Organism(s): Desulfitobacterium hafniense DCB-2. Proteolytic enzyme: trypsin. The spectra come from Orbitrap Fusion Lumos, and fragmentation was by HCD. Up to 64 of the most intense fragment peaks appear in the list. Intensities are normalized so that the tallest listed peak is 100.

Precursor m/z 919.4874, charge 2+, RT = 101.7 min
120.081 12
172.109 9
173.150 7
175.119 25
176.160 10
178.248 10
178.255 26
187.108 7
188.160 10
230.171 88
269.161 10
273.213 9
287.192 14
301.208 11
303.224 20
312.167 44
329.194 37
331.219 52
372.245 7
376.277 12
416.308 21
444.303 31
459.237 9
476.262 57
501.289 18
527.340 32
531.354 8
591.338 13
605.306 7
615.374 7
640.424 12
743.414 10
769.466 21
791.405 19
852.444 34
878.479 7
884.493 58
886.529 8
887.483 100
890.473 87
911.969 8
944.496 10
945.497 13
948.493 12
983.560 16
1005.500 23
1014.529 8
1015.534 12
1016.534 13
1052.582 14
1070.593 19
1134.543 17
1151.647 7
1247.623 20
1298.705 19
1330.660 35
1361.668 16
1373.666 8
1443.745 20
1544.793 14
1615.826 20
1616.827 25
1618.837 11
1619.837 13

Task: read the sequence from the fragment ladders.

The neutral mass is 1836.960 Da for the 2+ precursor at m/z 919.4874.

In the y series, reading runs from the C-terminus and begins at water plus a proton (19.018):
y1 175.119: +156.101 = R
y3 329.194: +154.075 = a gap consistent with G + P
y4 476.262: +147.068 = F
y5 605.306: +129.044 = E
y(n) 791.405: +186.099 = a gap consistent with W, or S + V
y(n) 890.473: +99.068 = V
y(n) 1005.500: +115.027 = D
y(n) 1134.543: +129.043 = E
y(n) 1247.623: +113.080 = L/I
The last y ion falls 590.34 short of MH+, which corresponds to an unresolved gap

Start at 1.007 (a proton) and follow the b series from the N-terminus:
b1 331.219: +330.212 = T with the terminal +229.16
b2 444.303: +113.084 = L/I
b3 591.338: +147.035 = M(+15.99)
b(n) 948.493: +357.155 = an unresolved gap

These steps get as far as [+229.1629]-TLM[+15.9949]LEDV<gap 186.099>EF<gap 154.075>R, leaving the gaps open. L stands for leucine or isoleucine, which have the same mass.

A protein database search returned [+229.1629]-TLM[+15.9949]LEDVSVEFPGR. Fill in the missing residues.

186.099 Da is SV, whose residues add up to 186.100.
154.075 Da is PG, whose residues add up to 154.074.
The whole peptide comes to 1836.949 Da, against 1836.960 measured.

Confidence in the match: 0.99
Annotated peaks:
  120.081 F immonium
  175.119 y1
  230.171 intact tag
  303.224 a1
  312.167 y3-NH3
  329.194 y3
  331.219 b1
  416.308 a2
  444.303 b2
  459.237 y4-NH3
  476.262 y4
  527.340 b3-CH4SO
  591.338 b3
  605.306 y5
  640.424 b4-CH4SO
  769.466 b5-CH4SO
  791.405 y7
  884.493 b6-CH4SO
  887.483 precursor-CH4SO++
  890.473 y8
  948.493 b6
  983.560 b7-CH4SO
  1005.500 y9
  1070.593 b8-CH4SO
  1134.543 y10
  1247.623 y11
  1298.705 b10-CH4SO
  1330.660 y12-CH4SO
  1443.745 y13-CH4SO